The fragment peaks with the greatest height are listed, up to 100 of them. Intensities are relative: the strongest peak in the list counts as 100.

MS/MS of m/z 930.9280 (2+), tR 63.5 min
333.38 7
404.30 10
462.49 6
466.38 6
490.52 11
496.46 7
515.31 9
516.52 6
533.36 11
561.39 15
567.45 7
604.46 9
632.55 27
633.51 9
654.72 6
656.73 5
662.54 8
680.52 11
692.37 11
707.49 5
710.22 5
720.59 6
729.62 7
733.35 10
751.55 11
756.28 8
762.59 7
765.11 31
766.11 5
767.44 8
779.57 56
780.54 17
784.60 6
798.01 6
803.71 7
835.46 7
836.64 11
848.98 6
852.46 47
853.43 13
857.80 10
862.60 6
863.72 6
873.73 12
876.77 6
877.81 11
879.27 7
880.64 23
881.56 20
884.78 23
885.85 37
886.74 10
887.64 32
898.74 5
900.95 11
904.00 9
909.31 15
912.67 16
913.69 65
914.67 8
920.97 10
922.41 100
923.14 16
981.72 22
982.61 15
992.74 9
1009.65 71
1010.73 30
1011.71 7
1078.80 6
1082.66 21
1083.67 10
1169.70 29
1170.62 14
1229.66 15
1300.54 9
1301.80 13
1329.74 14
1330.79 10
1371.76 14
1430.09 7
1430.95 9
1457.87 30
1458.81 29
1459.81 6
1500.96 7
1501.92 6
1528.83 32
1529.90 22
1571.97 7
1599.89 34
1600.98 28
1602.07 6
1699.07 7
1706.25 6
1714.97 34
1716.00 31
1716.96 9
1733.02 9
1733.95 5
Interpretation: RYK[+42.0106]AAFTEC[+57.0215]C[+57.0215]QAADK [90%]
Modified residues: acetylation on K3, carbamidomethylation on C9 and carbamidomethylation on C10 | Theoretical neutral mass: 1859.8295 Da | Precursor mass error: +6.4 ppm | Explained intensity: 60% | Cleavages seen: 12 of 14 | Source protein: Albumin (ALB, P02768) | Protein positions: 184-198 | Species: Homo sapiens | Observed mass: 1859.841 Da | Order not shown by the fragments: R1-K3
Labelled peaks: y3+ (333.38), y4+ (404.30), a3+ (462.49), b3+ (490.52), b4+ (561.39), a5+ (604.46), b5+ (632.55), b5+ M+1 (633.51), y6+ (692.37), a6+ (751.55), b6-NH3+ (762.59), b12++ (765.11), b6+ (779.57), b6+ M+1 (780.54), y7-NH3+ (835.46), y7+ (852.46), y7+ M+1 (853.43), b7-H2O+ (862.60), b7+ (880.64), precursor-H2O++ (922.41), a8+ or y8+ (981.72), b8-NH3+ (992.74), b8+ (1009.65), b8+ M+1 (1010.73), y9+ (1082.66), y9+ M+1 (1083.67), b9+ (1169.70), b9+ M+1 (1170.62), y10+ (1229.66), b10+ (1329.74), b10+ M+1 (1330.79), y12+ (1371.76), b11+ (1457.87), b11+ M+1 (1458.81), b12+ (1528.83), b12+ M+1 (1529.90), a13+ (1571.97), b13+ (1599.89), b13+ M+1 (1600.98), b14+ (1714.97), b14+ M+1 (1716.00)

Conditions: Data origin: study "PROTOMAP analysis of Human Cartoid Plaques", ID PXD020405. Species of origin: Homo sapiens. Sample conditions: material: carotid atherosclerotic plaque tissue; clinical group: carotid atherosclerosis; method: SDS-PAGE in-gel tryptic digest, label-free LC-MS/MS; fraction: gel band 8. The sample was digested using trypsin. The fragments were produced by CID. Expect fragment mass errors of up to 0.5 m/z.